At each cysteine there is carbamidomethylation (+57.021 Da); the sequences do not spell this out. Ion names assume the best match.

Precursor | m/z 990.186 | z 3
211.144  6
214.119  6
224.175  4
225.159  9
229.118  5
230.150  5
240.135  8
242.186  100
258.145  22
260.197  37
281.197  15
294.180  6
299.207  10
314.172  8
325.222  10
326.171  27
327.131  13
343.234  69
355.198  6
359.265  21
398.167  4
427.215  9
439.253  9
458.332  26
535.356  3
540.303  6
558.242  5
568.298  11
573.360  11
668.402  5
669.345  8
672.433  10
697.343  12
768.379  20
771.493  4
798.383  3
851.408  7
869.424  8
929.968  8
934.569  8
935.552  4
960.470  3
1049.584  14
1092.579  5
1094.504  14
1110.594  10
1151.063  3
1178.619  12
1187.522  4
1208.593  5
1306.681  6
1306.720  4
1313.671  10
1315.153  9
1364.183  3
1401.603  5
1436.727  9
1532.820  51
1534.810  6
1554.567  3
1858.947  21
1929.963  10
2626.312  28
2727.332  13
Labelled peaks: 260.197: y2; 359.265: y3; 458.332: y4; 573.360: y5; 672.433: y6; 771.493: y7; 934.569: y8; 1049.584: y9; 1178.619: y10; 1306.720: y11; 1532.820: y13; 1858.947: y16; 929.968: y16++; 1929.963: y17; 1151.063: y20++; 1208.593: y21++; 2626.312: y23; 1313.671: y23++; 2727.332: y24; 1364.183: y24++; 242.186: b2; 343.234: b3; 668.402: b6; 1110.594: b10; 1436.727: b13; 960.470: b17++; 224.175: b2-H2O; 225.159: b2-NH3; 325.222: b3-H2O; 535.356: b5-H2O; 1092.579: b10-H2O; 211.144: int PI; 229.118: int ID; 230.150: int KT; 240.135: int EK-H2O; 258.145: int EK; 314.172: int VVD; 326.171: int PID; 327.131: int PND; 355.198: int PEK; 398.167: int APND; 439.253: int PIDL; 568.298: int PIDLE; 697.343: int PIDLEE
Match: LKTPIDLEEAPNDPEKEDYVVDVVLK - firm
Theoretical neutral mass: 2967.5328 Da
Explained intensity: 81%
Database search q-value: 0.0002
Source protein: Pyruvate decarboxylase (BJF96_g10023, A0A2J8D0J1)
Taxon: Verticillium dahliae
Order not fixed by the main ion series: L1-K2, P4-I5, L7-E9, P11-D13, P14-E15, L25-K26

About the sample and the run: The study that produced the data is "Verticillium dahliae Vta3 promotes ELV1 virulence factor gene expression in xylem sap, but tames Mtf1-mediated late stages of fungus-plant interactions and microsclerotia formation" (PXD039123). Taxonomy: Verticillium dahliae JR2. Digestion was done with trypsin. MS used: Q Exactive HF. These are deconvoluted peaks, so an ion of higher charge, the precursor included, can appear at its 1+ m/z.